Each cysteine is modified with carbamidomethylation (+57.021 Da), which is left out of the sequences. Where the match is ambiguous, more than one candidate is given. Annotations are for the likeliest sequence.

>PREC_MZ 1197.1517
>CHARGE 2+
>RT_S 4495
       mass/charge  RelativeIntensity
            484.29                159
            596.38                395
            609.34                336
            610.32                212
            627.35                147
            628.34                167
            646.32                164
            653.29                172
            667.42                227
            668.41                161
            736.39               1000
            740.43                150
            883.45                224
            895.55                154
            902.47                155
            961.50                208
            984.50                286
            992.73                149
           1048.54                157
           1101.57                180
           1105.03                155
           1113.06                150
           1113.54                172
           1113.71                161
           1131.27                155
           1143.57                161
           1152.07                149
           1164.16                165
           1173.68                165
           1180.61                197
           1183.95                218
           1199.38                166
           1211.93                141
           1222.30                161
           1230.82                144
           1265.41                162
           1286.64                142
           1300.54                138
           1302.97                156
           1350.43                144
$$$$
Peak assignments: 736.39 y6 | 883.45 y7 +F | 984.50 y8 +T | 1048.54 y20 2+ | 596.38 b7 | 667.42 b8 +A
Candidate sequences:
  AILAGGLAGGIEICITFPTEYVK 0.90
Modified residues: only the fixed ones
Elemental formula: C110H177N25O32S
Monoisotopic mass: 2392.2712 Da
Bond coverage: 6 of 22
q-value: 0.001
Protein: Tricarboxylate transport protein, mitochondrial (SLC25A1, P53007)
Protein positions: 28-50
Residues whose order the peaks leave open: A1-L3, A4-L7, G9-I15, P18-K23

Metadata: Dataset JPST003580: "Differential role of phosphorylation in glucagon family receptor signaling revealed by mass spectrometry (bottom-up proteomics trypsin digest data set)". Sample species: Homo sapiens. Recorded for this sample: strain: FreeStyle 293-F; material: cells; treatment: biotinylated GCGR antagonist; dose: 1 µM; time: 10 min. Proteolytic enzyme: trypsin.